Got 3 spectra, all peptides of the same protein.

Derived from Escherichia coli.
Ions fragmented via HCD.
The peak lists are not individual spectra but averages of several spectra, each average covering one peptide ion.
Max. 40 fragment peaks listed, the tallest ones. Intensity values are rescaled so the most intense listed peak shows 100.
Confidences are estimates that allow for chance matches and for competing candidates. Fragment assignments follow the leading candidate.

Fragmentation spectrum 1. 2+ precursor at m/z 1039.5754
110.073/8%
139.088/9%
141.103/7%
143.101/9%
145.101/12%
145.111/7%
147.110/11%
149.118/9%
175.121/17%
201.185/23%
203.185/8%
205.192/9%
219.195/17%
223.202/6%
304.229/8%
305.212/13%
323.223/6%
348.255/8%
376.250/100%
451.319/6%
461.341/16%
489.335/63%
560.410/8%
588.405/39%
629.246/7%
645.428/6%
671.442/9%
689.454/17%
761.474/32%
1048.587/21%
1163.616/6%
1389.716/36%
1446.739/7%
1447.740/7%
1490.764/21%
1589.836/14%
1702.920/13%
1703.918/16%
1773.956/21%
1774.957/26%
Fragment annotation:
| m/z | ion |
|---|---|
| 175.121 | y1 |
| 761.474 | y6 |
| 1048.587 | y9 |
| 1163.616 | y10 |
| 1389.716 | y12 |
| 1490.764 | y13 |
| 1589.836 | y14 |
| 1702.920 | y15 |
| 376.250 | b1 |
| 489.335 | b2 |
| 588.405 | b3 |
| 689.454 | b4 |
| 671.442 | b4-H2O |
| 348.255 | a1 |
| 461.341 | a2 |
| 560.410 | a3 |
| 629.246 | internal-PEDTAD |
| 305.212 | intact tag |
| 1703.918 | y15+i |
Best candidate: (+304.21)-ALVTPEDTADVLNIFR
Confidence: 99%

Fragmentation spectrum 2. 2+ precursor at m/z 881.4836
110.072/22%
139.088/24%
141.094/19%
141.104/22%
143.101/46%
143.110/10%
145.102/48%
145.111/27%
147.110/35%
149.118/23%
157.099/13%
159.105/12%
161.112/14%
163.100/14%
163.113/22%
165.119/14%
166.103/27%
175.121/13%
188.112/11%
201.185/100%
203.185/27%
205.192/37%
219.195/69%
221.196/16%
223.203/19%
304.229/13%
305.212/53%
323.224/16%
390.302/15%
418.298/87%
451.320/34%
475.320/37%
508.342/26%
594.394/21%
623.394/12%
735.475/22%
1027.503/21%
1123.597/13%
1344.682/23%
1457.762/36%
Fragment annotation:
| m/z | ion |
|---|---|
| 451.320 | y1 |
| 508.342 | y2 |
| 1027.503 | y7 |
| 1344.682 | y10 |
| 418.298 | b1 |
| 475.320 | b2 |
| 735.475 | b4 |
| 1123.597 | b8 |
| 390.302 | a1 |
| 594.394 | a3 |
| 305.212 | intact tag |
Best candidate: (+304.21)-IGFIGC(+57.02)GNMGK(+304.21)
Confidence: 99%

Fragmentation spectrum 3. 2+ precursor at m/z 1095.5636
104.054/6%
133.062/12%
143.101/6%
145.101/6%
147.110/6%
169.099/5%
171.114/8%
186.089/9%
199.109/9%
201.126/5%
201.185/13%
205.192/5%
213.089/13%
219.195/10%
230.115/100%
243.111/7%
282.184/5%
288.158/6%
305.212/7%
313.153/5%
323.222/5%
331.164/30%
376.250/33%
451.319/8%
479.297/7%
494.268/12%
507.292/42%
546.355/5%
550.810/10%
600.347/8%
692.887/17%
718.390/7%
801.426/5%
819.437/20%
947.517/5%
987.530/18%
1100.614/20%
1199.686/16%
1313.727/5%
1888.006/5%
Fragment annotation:
| m/z | ion |
|---|---|
| 133.062 | y1 |
| 230.115 | y2 |
| 331.164 | y3 |
| 376.250 | b1 |
| 507.292 | b2 |
| 718.390 | b4 |
| 819.437 | b5 |
| 987.530 | b7 |
| 1100.614 | b8 |
| 1199.686 | b9 |
| 1313.727 | b10 |
| 213.089 | y2-NH3 |
| 313.153 | y3-H2O |
| 801.426 | b5-H2O |
| 479.297 | a2 |
| 169.099 | internal-PA |
| 171.114 | internal-TP-CO |
| 186.089 | internal-NA |
| 199.109 | internal-TP |
| 201.126 | internal-VT |
| 243.111 | internal-NAG |
| 282.184 | internal-PAL |
| 288.158 | internal-TSV |
| 104.054 | immonium M |
| 305.212 | intact tag |
Best candidate: (+304.21)-AMPNTPALVNAGMTSVTPN
Confidence: 99%

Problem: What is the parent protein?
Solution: Pyrroline-5-carboxylate reductase (proC, P0A9L8).

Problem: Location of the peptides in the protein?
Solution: IGFIGCGNMGK (5-15), AMPNTPALVNAGMTSVTPN (118-136), ALVTPEDTADVLNIFR (137-152).

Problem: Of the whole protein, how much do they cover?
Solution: 17% coverage, from 46 of 269 residues.